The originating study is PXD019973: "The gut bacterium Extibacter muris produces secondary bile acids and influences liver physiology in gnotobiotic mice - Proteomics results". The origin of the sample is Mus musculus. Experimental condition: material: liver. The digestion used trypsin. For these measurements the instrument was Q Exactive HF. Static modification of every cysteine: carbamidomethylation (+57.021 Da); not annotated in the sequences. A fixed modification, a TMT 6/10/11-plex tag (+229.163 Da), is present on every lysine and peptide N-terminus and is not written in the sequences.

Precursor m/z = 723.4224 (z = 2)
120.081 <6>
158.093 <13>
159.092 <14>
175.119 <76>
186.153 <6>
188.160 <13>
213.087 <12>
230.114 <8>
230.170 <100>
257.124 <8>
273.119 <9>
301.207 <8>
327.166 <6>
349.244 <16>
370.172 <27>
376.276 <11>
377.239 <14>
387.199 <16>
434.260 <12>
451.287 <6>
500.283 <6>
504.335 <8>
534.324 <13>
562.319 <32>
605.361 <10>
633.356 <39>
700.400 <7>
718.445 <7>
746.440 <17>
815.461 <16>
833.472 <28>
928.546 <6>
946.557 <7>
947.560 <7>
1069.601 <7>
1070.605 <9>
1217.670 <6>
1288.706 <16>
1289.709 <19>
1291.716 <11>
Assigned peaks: 175.119 y1 +R, 387.199 y3 +PD, 500.283 y4 +L, 700.400 y6 +SL, 1069.601 y10, 377.239 b1 +F, 434.260 b2 +G, 562.319 b3 +Q, 633.356 b4 +A, 746.440 b5 +I, 833.472 b6 +S, 946.557 b7 +L, 158.093 y1-NH3, 273.119 y2-NH3, 370.172 y3-NH3, 815.461 b6-H2O, 928.546 b7-H2O, 349.244 a1, 534.324 a3, 605.361 a4, 718.445 a5, 213.087 internal PD, 257.124 internal GQA, 120.081 F immonium, 230.170 whole tag, 947.560 b7 13C
Putative peptide: FGQAISLLPDR 0.99
PTMs: only the fixed ones
Theoretical neutral mass: 1444.8241 Da
Mass error: +4.2 ppm
Intensity explained: 78%
Bond coverage: 9 of 10
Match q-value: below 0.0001
Protein's organism: Mus musculus
Measured neutral mass: 1444.830 Da
Order not fixed by the main ion series: P9-D10